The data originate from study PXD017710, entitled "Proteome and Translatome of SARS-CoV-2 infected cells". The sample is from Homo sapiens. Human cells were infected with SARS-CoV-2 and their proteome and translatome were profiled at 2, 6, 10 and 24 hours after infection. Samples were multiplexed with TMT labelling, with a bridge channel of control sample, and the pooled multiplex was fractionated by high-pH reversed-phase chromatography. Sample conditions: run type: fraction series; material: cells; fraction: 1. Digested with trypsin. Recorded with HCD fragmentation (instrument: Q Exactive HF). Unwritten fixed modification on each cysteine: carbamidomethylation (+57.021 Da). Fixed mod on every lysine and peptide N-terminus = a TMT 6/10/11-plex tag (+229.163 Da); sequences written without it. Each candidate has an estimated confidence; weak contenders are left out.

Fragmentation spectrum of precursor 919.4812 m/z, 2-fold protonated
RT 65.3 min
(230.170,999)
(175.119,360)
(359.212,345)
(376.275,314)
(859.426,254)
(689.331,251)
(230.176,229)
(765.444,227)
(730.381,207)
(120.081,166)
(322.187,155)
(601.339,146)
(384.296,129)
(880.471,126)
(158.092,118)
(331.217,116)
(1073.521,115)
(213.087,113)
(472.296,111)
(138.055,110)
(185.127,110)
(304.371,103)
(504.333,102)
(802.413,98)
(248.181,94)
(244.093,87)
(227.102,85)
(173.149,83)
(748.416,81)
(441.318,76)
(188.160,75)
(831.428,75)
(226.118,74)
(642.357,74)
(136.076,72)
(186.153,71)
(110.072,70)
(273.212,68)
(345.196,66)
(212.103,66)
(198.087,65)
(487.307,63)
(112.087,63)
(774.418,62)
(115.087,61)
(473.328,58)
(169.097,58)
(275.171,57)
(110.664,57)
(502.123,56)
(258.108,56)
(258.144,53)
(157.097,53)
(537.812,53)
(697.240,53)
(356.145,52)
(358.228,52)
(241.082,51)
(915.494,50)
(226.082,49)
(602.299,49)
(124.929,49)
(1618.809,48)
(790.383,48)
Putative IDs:
- ELEEEVN[Deamidated]NFQK, probability 99%
Formula: C75[13C]8H130N16[15N]2O28
Theoretical neutral mass: 1836.9511 Da
Precursor mass error: -1.8 ppm
Intensity explained: 46%
Cleavages seen: 9 of 10
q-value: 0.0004
From protein: Septin-11 (SEPTIN11, Q9NVA2)
Protein positions: 387-397
Taxon: Homo sapiens
Residues the ladder does not order: N8-F9
Matched peaks: 376.275 = y1; 504.333 = y2; 765.444 = y4; 880.471 = y5; 359.212 = b1; 472.296 = b2; 601.339 = b3; 730.381 = b4; 859.426 = b5; 1073.521 = b7; 487.307 = y2-NH3; 748.416 = y4-NH3; 331.217 = a1; 831.428 = a5; 120.081 = immonium F; 230.170 = cleaved tag